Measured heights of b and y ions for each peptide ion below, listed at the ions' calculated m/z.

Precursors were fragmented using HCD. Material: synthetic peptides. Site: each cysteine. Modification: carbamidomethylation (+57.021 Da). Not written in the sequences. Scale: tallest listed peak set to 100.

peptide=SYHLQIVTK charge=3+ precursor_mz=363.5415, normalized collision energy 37
(147.113;75) (y1)
(174.118;1) (y3^2)
(248.160;100) (y2)
(251.103;1) (b2)
(347.229;29) (y3)
(388.162;98) (b3)
(419.761;3) (y7^2)
(460.313;5) (y4)
(501.246;18) (b4)
(588.372;2) (y5)
(629.304;10) (b5)
(701.456;3) (y6)

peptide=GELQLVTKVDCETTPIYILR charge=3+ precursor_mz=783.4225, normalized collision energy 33
(175.119;18) (y1)
(187.071;8) (b2)
(288.203;15) (y2)
(300.155;6) (b3)
(387.747;24) (y6^2)
(401.287;5) (y3)
(438.271;3) (y7^2)
(541.298;2) (b5)
(564.350;28) (y4)
(677.434;12) (y5)
(741.414;8) (b7)
(774.487;100) (y6)
(804.427;14) (y13^2)
(875.535;22) (y7)
(968.578;3) (b9)
(976.583;19) (y8)
(1087.574;4) (b19^2)
(1105.625;5) (y9)
(1265.656;7) (y10)
(1380.683;12) (y11)
(1479.751;8) (y12)

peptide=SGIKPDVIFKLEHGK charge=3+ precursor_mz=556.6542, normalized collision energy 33
(145.061;6) (b2)
(147.113;38) (y1)
(204.134;41) (y2)
(242.150;4) (b5^2)
(258.145;17) (b3)
(341.193;38) (y3)
(349.198;4) (b7^2)
(356.211;15) (y6^2)
(386.240;4) (b4)
(429.745;40) (y7^2)
(470.236;21) (y4)
(486.287;13) (y8^2)
(535.821;19) (y9^2)
(583.320;72) (y5)
(598.320;37) (b6)
(641.861;93) (y11^2)
(664.385;5) (b12^2)
(697.388;100) (b7)
(705.909;35) (y12^2)
(711.415;44) (y6)
(732.914;11) (b13^2)
(810.472;37) (b8)
(858.483;63) (y7)
(957.540;12) (b9)
(971.567;8) (y8)

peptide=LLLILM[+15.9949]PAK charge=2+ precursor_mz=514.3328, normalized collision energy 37
(147.113;41) (y1)
(218.150;7) (y2)
(227.175;100) (b2)
(315.203;88) (y3)
(340.259;26) (b3)
(344.707;1) (y6^2)
(453.344;2) (b4)
(462.238;16) (y4)
(575.322;29) (y5)
(688.406;29) (y6)
(801.490;37) (y7)
(914.574;5) (y8)

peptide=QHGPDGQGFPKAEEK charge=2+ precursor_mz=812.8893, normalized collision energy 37
(147.113;17) (y1)
(266.125;25) (b2)
(276.155;27) (y2)
(323.146;14) (b3)
(405.198;14) (y3)
(476.235;41) (y4)
(680.331;4) (y13^2)
(701.383;100) (y6)
(748.860;7) (y14^2)
(848.451;7) (y7)
(905.473;27) (y8)
(924.396;5) (b9)
(1090.553;29) (y10)
(1302.632;13) (y12)
(1359.654;26) (y13)

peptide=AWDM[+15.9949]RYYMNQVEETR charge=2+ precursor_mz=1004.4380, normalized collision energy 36
(175.119;43) (y1)
(258.124;28) (b2)
(276.167;100) (y2)
(373.151;33) (b3)
(405.209;30) (y3)
(534.252;9) (y4)
(633.320;9) (y5)
(818.366;22) (y12^2)
(875.422;10) (y7)

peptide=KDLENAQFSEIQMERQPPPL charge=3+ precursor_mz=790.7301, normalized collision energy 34
(132.102;10) (y1)
(229.155;74) (y2)
(244.129;10) (b2)
(326.207;100) (y3)
(357.213;7) (b3)
(423.260;70) (y4)
(486.256;5) (b4)
(517.251;14) (b9^2)
(600.299;11) (b5)
(671.336;13) (b6)
(707.420;8) (y6)
(786.398;7) (y13^2)
(799.394;21) (b7)
(836.462;18) (y7)
(910.436;19) (b15^2)
(946.463;12) (b8)
(967.503;22) (y8)
(974.465;40) (b16^2)
(1095.562;10) (y9)
(1162.537;16) (b10)
(1208.646;5) (y10)

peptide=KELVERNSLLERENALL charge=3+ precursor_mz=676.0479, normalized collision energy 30
(132.102;17) (y1)
(245.186;9) (y2)
(258.145;4) (b2)
(371.229;3) (b3)
(478.762;2) (b8^2)
(479.272;1) (y8^2)
(535.304;5) (b9^2)
(535.814;3) (y9^2)
(591.846;2) (b10^2)
(656.367;2) (b11^2)
(714.402;7) (y12^2)
(715.410;4) (y6)
(734.418;2) (b12^2)
(778.923;13) (y13^2)
(798.939;2) (b13^2)
(828.457;29) (y14^2)
(844.452;7) (y7)
(855.960;11) (b14^2)
(869.484;7) (b7)
(884.999;80) (y15^2)
(891.479;74) (b15^2)
(948.021;40) (b16^2)
(949.521;100) (y16^2)
(957.536;12) (y8)

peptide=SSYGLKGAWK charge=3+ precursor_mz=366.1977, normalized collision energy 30
(147.113;76) (y1)
(175.071;34) (b2)
(295.176;14) (y5^2)
(333.192;35) (y2)
(351.719;10) (y6^2)
(380.229;73) (y7^2)
(404.229;11) (y3)
(461.251;100) (y4)
(461.761;74) (y8^2)
(505.277;35) (y9^2)
(589.346;75) (y5)
(702.430;21) (y6)
(759.451;94) (y7)

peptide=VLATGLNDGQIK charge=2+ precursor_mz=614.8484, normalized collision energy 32
(147.113;32) (y1)
(213.160;100) (b2)
(260.197;10) (y2)
(284.197;24) (b3)
(385.245;9) (b4)
(445.277;28) (y4)
(473.254;12) (y9^2)
(560.304;15) (y5)
(674.347;36) (y6)
(787.431;13) (y7)
(844.452;53) (y8)
(945.500;50) (y9)
(1016.537;78) (y10)
(1129.621;7) (y11)